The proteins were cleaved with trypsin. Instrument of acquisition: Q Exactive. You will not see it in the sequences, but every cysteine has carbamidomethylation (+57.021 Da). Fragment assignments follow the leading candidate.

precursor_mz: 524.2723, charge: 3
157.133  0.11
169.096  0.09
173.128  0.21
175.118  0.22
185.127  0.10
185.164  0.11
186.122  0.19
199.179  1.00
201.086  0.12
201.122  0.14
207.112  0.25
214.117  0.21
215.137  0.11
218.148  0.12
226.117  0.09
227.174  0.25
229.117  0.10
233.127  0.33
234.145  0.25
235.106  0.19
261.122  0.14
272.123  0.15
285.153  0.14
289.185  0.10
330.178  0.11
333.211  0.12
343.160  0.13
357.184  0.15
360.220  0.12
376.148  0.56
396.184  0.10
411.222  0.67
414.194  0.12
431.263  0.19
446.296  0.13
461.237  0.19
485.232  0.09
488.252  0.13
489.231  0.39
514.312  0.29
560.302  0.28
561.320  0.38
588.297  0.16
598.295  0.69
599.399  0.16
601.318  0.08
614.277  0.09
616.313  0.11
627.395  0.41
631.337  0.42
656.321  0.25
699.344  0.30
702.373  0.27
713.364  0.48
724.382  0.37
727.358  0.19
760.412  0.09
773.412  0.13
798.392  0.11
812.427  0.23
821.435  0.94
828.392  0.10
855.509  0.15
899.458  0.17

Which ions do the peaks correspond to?
y2 = 218.15, y3 = 289.19, y4 = 360.22, y5 = 431.26, y6 = 560.30, y7 = 631.34, y8 = 702.37, y9 = 773.41, b2 = 185.13, b7 = 656.32, b8 = 727.36, b9 = 798.39, y2-NH3 = 201.12, a2 = 157.13

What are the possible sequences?
LAEEAAAAAAAAEAAAAK [99%]

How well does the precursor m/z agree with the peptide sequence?
Error in ppm: -3.0 (calculated m/z 524.2739).

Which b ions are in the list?
b2, b7, b8 and b9.

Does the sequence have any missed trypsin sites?
None were missed.